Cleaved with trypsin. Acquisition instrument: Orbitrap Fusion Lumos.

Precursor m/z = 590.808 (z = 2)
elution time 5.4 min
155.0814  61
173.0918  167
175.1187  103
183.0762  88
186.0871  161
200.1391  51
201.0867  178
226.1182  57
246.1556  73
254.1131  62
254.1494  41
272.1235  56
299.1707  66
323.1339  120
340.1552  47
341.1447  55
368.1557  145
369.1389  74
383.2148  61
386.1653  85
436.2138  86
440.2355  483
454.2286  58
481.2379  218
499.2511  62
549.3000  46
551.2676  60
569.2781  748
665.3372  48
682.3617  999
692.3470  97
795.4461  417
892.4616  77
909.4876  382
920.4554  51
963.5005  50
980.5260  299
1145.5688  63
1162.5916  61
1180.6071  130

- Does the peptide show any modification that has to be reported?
  Nope.

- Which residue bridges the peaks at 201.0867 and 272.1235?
  That is a gap of 71.0368, so it matches alanine (A) (residue mass 71.0371).

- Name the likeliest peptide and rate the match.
  EAANLLEGHAR
Confidence: almost certain

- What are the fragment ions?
  173.0918 -> a2 | 175.1187 -> y1 | 183.0762 -> b2-H2O | 186.0871 -> AN internal | 201.0867 -> b2 | 246.1556 -> y2 | 254.1131 -> b3-H2O | 272.1235 -> b3 | 299.1707 -> ANL internal | 368.1557 -> b4-H2O | 369.1389 -> b4-NH3 | 383.2148 -> y3 | 386.1653 -> b4 | 440.2355 -> y4 | 481.2379 -> b5-H2O | 499.2511 -> b5 | 551.2676 -> y5-H2O | 569.2781 -> y5 | 665.3372 -> y6-NH3 | 682.3617 -> y6 | 795.4461 -> y7 | 892.4616 -> y8-NH3 | 909.4876 -> y8 | 963.5005 -> y9-NH3 | 980.5260 -> y9 | 1180.6071 -> precursor

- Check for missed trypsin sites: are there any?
  None were missed.